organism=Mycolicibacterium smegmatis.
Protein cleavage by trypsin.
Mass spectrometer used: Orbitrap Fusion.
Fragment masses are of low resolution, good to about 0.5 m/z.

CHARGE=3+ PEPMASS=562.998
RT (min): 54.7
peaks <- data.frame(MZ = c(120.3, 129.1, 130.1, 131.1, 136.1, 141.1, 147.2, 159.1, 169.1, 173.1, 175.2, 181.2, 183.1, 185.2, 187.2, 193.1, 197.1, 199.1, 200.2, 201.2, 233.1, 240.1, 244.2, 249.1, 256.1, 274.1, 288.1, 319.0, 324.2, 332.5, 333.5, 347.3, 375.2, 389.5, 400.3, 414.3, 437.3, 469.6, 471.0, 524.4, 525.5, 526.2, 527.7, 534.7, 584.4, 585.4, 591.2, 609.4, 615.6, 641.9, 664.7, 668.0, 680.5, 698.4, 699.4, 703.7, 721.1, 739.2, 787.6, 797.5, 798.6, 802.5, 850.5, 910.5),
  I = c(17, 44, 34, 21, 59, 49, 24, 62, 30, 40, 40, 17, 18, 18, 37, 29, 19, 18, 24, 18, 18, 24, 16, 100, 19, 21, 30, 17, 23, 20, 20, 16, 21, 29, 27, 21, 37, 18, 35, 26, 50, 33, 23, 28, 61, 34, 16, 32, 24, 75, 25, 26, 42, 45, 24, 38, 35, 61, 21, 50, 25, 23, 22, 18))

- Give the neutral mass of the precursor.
  Mass (neutral) 1685.972 Da, computed as (m/z − 1.00728) × 3.

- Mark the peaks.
  175.2 -> y1, 400.3 -> y3, 698.4 -> y6, 797.5 -> y7, 910.5 -> y8, 668.0 -> y11++, 703.7 -> y12++, 469.6 -> y12+++, 739.2 -> y13++, 787.6 -> y14++, 525.5 -> y14+++, 389.5 -> b7++, 680.5 -> y6-H2O, 193.1 -> b2-H2O, 183.1 -> a2, 159.1 -> immonium W, 699.4 -> y6 M+1, 798.6 -> y7 M+1

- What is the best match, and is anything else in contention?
  IPAAWTHLVGIKPQR
Confidence: almost certain
Next best: none found

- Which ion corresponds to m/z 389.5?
  What appears at m/z 389.5 is b7++, namely the first 7 residues (IPAAWTH), charge 2+.